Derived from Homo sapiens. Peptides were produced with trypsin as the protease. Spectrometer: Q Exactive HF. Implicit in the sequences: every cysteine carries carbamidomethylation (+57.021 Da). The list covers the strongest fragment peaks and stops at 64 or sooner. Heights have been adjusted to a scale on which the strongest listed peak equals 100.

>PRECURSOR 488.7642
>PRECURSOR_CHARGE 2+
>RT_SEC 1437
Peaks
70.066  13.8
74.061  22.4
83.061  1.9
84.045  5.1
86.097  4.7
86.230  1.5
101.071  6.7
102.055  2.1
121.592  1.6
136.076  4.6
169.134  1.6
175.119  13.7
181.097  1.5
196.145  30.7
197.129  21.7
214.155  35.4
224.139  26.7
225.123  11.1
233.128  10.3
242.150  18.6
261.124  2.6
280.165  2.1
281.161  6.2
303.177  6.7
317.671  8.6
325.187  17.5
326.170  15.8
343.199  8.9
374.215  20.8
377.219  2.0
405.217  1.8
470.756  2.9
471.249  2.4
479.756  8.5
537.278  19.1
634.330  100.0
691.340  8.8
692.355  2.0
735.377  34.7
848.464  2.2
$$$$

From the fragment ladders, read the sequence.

The precursor is at m/z 488.7642, its charge is 2+, and its neutral mass is 975.514 Da.

y ladder (C-terminus first), start = water + proton (19.018):
y1 175.119: +156.101 = R
y2 303.177: +128.058 = Q
y3 374.215: +71.038 = A
y4 537.278: +163.063 = Y
y5 634.330: +97.052 = P
y6 735.377: +101.047 = T
y7 848.464: +113.087 = L/I
The last y ion falls 128.06 short of MH+, which corresponds to Q

b ions, from the N-terminus, starting at a proton (1.007):
b2 242.150: +241.143 = tentatively L/I + Q, order unknown
b3 343.199: +101.049 = T

The sequence assigned to this spectrum is QLTPYAQR, and its computed mass is 975.514 Da. The masses do not tell L from I, so that choice is not read from the ladders.

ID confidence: confident
Assignments: 634.330 [y5], 214.155 [a2], 735.377 [y6], 224.139 [b2-18], 74.061 [immonium T], 374.215 [y3], 537.278 [y4], 242.150 [b2], 325.187 [b3-18], 326.170 [b3-17], 70.066 [immonium P], 175.119 [y1], 225.123 [b2-17], 233.128 [int(PY-28)], 343.199 [b3], 317.671 [y5^2], 479.756 [prec-18^2], 303.177 [y2], 101.071 [a1], 84.045 [immonium Q-17], 86.097 [immonium L/I], 136.076 [immonium Y], 261.124 [int(PY)], 848.464 [y7]